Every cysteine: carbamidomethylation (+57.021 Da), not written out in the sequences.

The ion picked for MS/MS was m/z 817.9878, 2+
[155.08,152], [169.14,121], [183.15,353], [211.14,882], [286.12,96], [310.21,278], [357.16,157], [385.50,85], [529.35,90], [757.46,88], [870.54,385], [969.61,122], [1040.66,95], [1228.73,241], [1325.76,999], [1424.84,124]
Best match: LPVPGMAVLLDQLLR, high; alternatively IPVPGMAVLLDQLLR, very low
The sequence fits with Ile and with Leu.
Elemental formula: C75H131N19O19S
Theoretical neutral mass: 1633.9589 Da
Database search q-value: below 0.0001
Precursor neutral mass: 1633.961 Da
Residues whose order the peaks leave open: L1-P2, G5-M6, L10-D11, Q12-R15
Explained peaks for the leading candidate: 1325.76 y_12; 211.14 b_2; 870.54 y_7; 183.15 a_2; 310.21 b_3; 1228.73 y_11; 357.16 PGMA internal; 155.08 PG internal; 1424.84 y_13; 969.61 y_8; 286.12 PGM internal; 1040.66 y_9; 529.35 y_4; 757.46 y_6

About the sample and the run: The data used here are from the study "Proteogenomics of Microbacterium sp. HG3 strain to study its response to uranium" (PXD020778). Organism: Microbacterium sp. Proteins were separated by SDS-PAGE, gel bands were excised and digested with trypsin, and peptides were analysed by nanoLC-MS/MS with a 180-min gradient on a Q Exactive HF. The sample: strain: HG3. Protease used: trypsin. The instrument was Q Exactive HF.